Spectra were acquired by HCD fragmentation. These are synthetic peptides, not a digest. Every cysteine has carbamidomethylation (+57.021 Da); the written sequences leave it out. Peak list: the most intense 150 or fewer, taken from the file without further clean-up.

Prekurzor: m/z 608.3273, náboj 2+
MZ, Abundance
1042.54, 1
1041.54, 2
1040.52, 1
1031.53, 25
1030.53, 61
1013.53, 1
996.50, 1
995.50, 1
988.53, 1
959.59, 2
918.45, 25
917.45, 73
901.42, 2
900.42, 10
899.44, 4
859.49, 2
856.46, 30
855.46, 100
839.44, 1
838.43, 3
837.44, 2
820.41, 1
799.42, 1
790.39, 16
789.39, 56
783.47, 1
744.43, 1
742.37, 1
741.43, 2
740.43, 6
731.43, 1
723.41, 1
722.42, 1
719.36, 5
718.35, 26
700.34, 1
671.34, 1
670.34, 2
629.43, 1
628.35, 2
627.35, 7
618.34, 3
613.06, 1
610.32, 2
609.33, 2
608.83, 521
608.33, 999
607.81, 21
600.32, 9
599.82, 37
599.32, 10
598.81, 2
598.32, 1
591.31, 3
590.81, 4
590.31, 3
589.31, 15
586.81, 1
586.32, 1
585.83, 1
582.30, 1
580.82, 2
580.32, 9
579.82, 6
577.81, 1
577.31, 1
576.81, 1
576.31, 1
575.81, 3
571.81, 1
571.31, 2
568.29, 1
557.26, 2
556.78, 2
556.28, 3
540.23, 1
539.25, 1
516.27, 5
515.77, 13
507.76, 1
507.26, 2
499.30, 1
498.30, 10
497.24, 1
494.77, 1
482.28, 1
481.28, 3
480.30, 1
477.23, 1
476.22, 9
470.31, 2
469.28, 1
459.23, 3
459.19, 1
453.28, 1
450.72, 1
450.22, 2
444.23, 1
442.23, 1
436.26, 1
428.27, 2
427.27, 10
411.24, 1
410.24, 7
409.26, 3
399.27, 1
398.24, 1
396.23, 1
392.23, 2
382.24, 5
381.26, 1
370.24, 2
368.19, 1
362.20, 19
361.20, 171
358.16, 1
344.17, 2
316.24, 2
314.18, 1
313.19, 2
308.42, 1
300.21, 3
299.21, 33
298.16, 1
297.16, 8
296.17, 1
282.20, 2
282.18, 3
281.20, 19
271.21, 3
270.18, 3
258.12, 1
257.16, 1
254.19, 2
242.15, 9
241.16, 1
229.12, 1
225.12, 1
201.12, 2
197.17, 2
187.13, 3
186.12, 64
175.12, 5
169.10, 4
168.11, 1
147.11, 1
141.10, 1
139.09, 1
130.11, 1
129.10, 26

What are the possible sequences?
GKIQAELDWR (almost certain)

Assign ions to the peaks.
y1: 175.12
y2: 361.20
y3: 476.22
y4: 589.31
y5: 718.35
y6: 789.39
y7: 917.45
y7^2: 459.23
y8: 1030.53
y8^2: 515.77
y9^2: 579.82
b2: 186.12
b3: 299.21
b4: 427.27
b5: 498.30
b6: 627.35
b7: 740.43
b8: 855.46
b9: 1041.54
y2-NH3: 344.17
y5-H2O: 700.34
y7-H2O: 899.44
y7-NH3: 900.42
y7-H2O^2: 450.22
y8-NH3^2: 507.26
b2-H2O: 168.11
b2-NH3: 169.10
b3-H2O: 281.20
b3-NH3: 282.18
b4-H2O: 409.26
b4-NH3: 410.24
b5-H2O: 480.30
b5-NH3: 481.28
b6-NH3: 610.32
b7-H2O: 722.42
b7-NH3: 723.41
b8-H2O: 837.44
b8-NH3: 838.43
a3: 271.21
a4: 399.27
a5: 470.31
p-H2O^2: 599.32
p-NH3^2: 599.82
p^2: 608.33
int(LD-CO): 201.12
int(LD): 229.12
int(IQ): 242.15
int(IQA): 313.19
int(ELD): 358.16
int(KIQ): 370.24
int(IQAE): 442.23
b2+i: 187.13
b3-H2O+i: 282.20
b3+i: 300.21
y2+i: 362.20
b4-NH3+i: 411.24
b4+i: 428.27
y7-H2O^2+i: 450.72
y3+i: 477.23
b5-NH3+i: 482.28
b5+i: 499.30
y8-NH3^2+i: 507.76
y8^2+i: 516.27
y9^2+i: 580.32
y9^2+2i: 580.82
y4+i: 590.31
p-NH3^2+i: 600.32
p^2+i: 608.83
p^2+2i: 609.33
b6+i: 628.35
y5+i: 719.36
b7+i: 741.43
y6+i: 790.39
b8-NH3+i: 839.44
b8+i: 856.46
y7-NH3+i: 901.42
y7+i: 918.45
y8+i: 1031.53
b9+i: 1042.54